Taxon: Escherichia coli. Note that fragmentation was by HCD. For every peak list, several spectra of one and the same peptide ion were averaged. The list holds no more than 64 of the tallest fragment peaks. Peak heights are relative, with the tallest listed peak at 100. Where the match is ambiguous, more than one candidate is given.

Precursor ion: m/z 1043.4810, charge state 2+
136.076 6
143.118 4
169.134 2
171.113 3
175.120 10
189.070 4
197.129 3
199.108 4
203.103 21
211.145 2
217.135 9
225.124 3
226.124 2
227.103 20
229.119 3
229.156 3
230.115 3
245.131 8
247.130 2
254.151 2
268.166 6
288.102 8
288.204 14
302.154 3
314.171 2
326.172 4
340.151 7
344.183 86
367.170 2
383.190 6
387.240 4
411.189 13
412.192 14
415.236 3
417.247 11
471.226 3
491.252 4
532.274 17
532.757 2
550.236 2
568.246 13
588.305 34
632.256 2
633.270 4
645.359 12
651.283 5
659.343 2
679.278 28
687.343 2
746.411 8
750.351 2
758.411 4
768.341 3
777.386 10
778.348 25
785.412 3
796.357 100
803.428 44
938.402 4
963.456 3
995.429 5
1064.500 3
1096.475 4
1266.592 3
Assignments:
m/z 175.120: y1
m/z 189.070: b2
m/z 288.204: y2
m/z 417.247: y3
m/z 532.274: y4
m/z 532.757: y10++
m/z 633.270: b13-H2O++
m/z 645.359: y5
m/z 746.411: y6
m/z 785.412: y7-H2O
m/z 803.428: y7
m/z 963.456: y9
m/z 1064.500: y10
Peptide call: MGGLRSCM(ox)GLTGCGTIDELR
Reliability: moderate, 75%
Lower-ranked matches: M(ox)GGLRSCMGLTGCGTIDELR [very weak, 25%]
The peaks do not settle the modification site.
From protein: Inosine-5'-monophosphate dehydrogenase (guaB, P0ADG7)
Position in protein: 435-454